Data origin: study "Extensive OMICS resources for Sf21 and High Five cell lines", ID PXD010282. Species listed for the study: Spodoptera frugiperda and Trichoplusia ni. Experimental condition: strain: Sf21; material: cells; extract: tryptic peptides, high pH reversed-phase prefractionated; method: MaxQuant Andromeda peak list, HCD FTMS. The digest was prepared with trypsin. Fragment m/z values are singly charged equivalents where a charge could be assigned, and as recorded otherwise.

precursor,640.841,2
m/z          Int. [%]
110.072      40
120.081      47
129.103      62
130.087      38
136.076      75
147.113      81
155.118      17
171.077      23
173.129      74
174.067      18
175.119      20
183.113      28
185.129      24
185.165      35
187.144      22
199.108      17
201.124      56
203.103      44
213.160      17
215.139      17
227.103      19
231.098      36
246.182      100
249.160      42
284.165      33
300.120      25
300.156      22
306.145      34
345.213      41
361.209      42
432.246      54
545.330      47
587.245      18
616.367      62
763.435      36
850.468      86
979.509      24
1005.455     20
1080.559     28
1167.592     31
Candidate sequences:
* ISTESFALADVK (0.99)
Monoisotopic mass: 1279.6660 Da
Matched intensity: 68%
Bonds covered: 11 of 11
Neutral mass: 1279.667 Da
Peak annotations:
m/z 120.081: imm(F)
m/z 129.103: y1-H2O
m/z 130.087: y1-NH3
m/z 147.113: y1
m/z 173.129: a2
m/z 183.113: b2-H2O
m/z 185.129: int. AL
m/z 201.124: b2
m/z 203.103: int. TE-CO
m/z 231.098: int. TE
m/z 246.182: y2
m/z 300.156: int. LAD
m/z 306.145: int. SFA
m/z 361.209: y3
m/z 432.246: y4
m/z 545.330: y5
m/z 616.367: y6
m/z 763.435: y7
m/z 850.468: y8
m/z 979.509: y9
m/z 1080.559: y10
m/z 1167.592: y11